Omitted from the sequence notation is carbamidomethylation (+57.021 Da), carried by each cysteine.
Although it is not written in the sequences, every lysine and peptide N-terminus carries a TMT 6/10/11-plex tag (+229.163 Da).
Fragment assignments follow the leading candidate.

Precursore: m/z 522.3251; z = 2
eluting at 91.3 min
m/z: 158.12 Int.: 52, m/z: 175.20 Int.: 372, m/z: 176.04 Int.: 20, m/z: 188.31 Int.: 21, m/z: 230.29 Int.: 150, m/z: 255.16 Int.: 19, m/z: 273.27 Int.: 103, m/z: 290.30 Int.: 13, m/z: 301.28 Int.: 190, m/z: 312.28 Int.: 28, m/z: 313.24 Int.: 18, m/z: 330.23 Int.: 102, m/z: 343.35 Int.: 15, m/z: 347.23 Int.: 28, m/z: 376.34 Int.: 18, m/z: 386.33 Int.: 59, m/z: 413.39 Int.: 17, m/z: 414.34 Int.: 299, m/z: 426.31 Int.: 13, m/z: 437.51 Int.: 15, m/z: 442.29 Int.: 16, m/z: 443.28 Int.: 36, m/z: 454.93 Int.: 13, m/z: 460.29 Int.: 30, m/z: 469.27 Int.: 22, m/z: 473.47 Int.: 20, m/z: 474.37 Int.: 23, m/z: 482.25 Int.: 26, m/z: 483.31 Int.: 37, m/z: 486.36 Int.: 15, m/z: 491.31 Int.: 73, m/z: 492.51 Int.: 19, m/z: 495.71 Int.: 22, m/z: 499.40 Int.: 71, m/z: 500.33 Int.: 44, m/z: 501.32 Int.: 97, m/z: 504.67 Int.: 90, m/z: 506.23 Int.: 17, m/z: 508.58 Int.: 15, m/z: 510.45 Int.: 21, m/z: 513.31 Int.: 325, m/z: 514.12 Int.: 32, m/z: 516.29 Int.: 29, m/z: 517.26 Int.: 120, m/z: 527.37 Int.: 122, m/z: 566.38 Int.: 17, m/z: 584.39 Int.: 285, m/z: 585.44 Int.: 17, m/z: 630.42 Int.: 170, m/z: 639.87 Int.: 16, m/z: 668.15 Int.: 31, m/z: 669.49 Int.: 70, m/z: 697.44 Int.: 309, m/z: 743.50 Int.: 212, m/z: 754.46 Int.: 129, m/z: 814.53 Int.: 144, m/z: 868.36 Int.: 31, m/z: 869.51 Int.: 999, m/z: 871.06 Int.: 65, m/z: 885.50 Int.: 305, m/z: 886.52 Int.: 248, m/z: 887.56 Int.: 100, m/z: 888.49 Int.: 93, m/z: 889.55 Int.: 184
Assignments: 175.20 y1, 347.23 y3, 460.29 y4, 517.26 y5, 630.42 y6, 743.50 y7, 301.28 b1, 414.34 b2, 527.37 b3, 584.39 b4, 697.44 b5, 754.46 b6, 869.51 b7, 158.12 y1-NH3, 330.23 y3-NH3, 443.28 y4-NH3, 273.27 a1, 386.33 a2, 499.40 a3, 669.49 a5, 513.31 p-H2O^2, 585.44 b4 M+1
Rank 1: ALLGLGDR
ID confidence: 99%
Modified residues: only the fixed ones | Formula: C43[13C]4H83N12[15N]O13 | Error: +1.8 ppm | Matched intensity: 65% | Bonds covered: 7 of 7 | Precursor neutral mass: 1042.636 Da | Residues the ladder does not order: none

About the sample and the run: The analysed material came from Paratrimastix pyriformis. Cleaved with trypsin. Fragment spectra were generated by CID and measured on Orbitrap Fusion. Expect fragment mass errors of up to 0.5 m/z.